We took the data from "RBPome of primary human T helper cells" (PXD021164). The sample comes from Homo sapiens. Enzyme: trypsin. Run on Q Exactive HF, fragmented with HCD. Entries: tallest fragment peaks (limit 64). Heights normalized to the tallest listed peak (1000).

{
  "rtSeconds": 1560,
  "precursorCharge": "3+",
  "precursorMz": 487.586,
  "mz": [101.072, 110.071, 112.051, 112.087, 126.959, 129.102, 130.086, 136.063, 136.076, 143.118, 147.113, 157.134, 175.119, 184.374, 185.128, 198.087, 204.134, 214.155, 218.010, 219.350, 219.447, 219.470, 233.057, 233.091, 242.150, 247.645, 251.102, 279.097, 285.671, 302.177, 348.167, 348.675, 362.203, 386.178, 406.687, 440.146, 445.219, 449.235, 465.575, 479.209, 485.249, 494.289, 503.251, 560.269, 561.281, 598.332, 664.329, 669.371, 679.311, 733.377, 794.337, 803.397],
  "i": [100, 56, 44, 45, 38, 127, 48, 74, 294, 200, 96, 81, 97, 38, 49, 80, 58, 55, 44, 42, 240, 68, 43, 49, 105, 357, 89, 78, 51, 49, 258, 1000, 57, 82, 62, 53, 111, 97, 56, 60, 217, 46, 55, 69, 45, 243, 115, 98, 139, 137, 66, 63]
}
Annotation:
y1+ +K: 147.113
y2+ +G: 204.134
y4+ +GT: 362.203
y5+ +S: 449.235
y7+ +SQ: 664.329
b3+ +[Carbamidomethyl]-GRD: 386.178
b4+ +V: 485.249
b5+ +I: 598.332
b6+ +A: 669.371
y1-H2O+: 129.102
y1-NH3+: 130.086
y6-NH3+: 560.269
immonium Q: 101.072
immonium R-NH3: 112.087
Peptide: [Carbamidomethyl]-GRDVIAQSQSGTGK
Reliability: tentative
Other possibilities: GRD[Carbamidomethyl]VIAQSQSGTGK (doubtful)
Neutral mass: 1459.736 Da